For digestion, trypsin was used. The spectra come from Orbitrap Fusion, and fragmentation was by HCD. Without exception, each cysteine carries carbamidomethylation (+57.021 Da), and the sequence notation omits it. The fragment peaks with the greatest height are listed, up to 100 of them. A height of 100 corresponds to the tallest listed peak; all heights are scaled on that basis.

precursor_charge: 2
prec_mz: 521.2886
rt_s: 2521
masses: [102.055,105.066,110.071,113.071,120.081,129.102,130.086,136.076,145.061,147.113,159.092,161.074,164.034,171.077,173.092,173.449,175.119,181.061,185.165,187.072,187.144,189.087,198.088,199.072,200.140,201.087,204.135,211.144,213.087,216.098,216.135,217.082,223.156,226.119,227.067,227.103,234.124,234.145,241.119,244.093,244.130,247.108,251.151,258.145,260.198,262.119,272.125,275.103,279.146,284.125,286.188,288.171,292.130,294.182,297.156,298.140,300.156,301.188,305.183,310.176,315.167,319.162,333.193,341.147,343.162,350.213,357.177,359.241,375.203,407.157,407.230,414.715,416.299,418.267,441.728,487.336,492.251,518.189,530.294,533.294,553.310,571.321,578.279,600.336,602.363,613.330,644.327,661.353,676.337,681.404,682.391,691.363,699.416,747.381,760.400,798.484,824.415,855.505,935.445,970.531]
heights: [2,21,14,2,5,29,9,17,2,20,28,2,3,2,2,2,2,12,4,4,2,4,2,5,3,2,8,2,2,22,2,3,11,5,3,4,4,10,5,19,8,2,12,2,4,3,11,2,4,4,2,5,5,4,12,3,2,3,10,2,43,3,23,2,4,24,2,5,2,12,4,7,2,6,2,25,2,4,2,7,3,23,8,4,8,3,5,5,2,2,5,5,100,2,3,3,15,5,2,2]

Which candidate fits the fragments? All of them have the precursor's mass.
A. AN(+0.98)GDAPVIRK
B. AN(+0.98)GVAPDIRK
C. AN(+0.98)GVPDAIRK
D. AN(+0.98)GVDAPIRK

C
Number of matched b and y ions: 7 for A, 10 for B, 12 for C and 10 for D.

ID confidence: 0.99
Peak labels: 129.102 is y_1-H2O; 130.086 is y_1-NH3; 147.113 is y_1; 187.072 is b_2; 216.098 is a_3; 227.067 is b_3-NH3; 244.093 is b_3; 272.125 is N(+0.98)GV internal; 284.125 is PDA internal; 286.188 is y_2-NH3; 300.156 is DAI internal; 315.167 is a_4; 343.162 is b_4; 350.213 is y_6²⁺; 416.299 is y_3; 487.336 is y_4; 553.310 is PDAIR internal; 602.363 is y_5; 681.404 is y_6-H2O; 682.391 is y_6-NH3; 699.416 is y_6; 798.484 is y_7; 855.505 is y_8; 970.531 is y_9